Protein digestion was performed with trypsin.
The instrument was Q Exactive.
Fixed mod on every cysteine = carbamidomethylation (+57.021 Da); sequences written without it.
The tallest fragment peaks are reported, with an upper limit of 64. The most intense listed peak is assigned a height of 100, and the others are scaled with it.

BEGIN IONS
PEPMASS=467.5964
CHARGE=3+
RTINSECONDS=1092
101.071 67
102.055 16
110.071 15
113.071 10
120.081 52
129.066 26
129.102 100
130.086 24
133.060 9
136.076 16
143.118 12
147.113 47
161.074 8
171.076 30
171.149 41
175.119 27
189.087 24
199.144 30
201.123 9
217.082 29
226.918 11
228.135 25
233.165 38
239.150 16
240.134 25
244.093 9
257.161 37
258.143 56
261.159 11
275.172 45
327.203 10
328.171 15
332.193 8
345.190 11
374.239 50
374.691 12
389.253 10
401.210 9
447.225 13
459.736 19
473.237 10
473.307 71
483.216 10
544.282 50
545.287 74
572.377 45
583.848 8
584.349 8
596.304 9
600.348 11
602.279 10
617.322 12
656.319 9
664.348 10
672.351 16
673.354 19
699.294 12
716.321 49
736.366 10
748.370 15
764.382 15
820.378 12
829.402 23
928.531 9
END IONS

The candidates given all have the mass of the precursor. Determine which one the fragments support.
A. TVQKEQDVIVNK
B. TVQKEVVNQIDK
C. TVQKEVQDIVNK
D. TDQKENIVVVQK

Choice D, TDQKENIVVVQK. Tally of matched b and y ions: 6 for A, 3 for B, 4 for C and 10 for D.

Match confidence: near certain
Peak identities:
129.102: y(1)-H2O
473.307: y(4)
101.071: imm Q
258.143: y(2)-NH3
374.239: y(3)
716.321: b(6)
147.113: y(1)
275.172: y(2)
572.377: y(5)
257.161: y(2)-H2O
217.082: b(2)
130.086: y(1)-NH3
189.087: a(2)
829.402: b(7)
102.055: imm E
699.294: b(6)-NH3
327.203: int NIV
602.279: b(5)
473.237: b(4)
584.349: y(10)-H2O++ isotope
583.848: y(10)-H2O++